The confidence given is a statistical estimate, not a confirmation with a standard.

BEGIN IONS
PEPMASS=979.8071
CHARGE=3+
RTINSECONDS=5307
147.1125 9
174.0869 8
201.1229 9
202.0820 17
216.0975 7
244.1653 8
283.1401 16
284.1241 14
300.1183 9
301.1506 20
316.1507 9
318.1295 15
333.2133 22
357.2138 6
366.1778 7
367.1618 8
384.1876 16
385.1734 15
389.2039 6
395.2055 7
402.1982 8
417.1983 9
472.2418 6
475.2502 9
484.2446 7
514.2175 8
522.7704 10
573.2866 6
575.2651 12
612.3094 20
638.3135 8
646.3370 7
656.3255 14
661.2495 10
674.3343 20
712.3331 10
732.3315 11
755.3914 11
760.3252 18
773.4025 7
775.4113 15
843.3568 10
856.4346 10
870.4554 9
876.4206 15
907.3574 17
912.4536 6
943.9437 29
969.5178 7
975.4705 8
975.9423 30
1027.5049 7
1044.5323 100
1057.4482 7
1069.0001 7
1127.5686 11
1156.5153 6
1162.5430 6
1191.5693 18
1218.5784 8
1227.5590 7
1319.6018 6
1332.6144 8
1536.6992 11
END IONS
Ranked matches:
1) TTDVTGVVTLPEGTEM[+15.9949]VM[+15.9949]PGDNTNISVK [90%]
Modified residues: oxidation on M16 and oxidation on M18; Chemical formula: C122H205N31O48S2; Calculated monoisotopic mass: 2936.3995 Da; Mass error: +0.0 ppm; Share of listed intensity explained: 53%; Bond coverage: 10 of 27; From protein: Elongation factor Tu (tuf, P9WNN1); Protein positions: 337-364; Taxon: Mycobacterium tuberculosis; Order taken from the database: T1-D3, T5-G6, T9-L10, P11-V17, P19-I25, S26-V27
Explained peaks: y1 147.1125; PEG internal 284.1241; b3-H2O 300.1183; TDV internal 316.1507; b3 318.1295; y3 333.2133; VTGV internal 357.2138; PEGT internal 385.1734; a4 389.2039; b4 417.1983; PEGTE internal 514.2175; y10^2 522.7704; b6 575.2651; a7 646.3370; b7-H2O 656.3255; PEGTEM[+15.9949] internal 661.2495; b7 674.3343; b8-H2O 755.3914; b8 773.4025; b9-H2O 856.4346; y18-CH4SO^2 943.9437; b10-H2O 969.5178; y18^2 975.9423; y10-NH3 1027.5049; y10 1044.5323; y11-CH4SO 1127.5686; y11 1191.5693

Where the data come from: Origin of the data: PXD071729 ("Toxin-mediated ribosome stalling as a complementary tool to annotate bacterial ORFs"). The sample analysed here came from Mycobacterium tuberculosis H37Rv. Peptides were produced with trypsin as the protease. The mass spectrometer was Orbitrap Eclipse.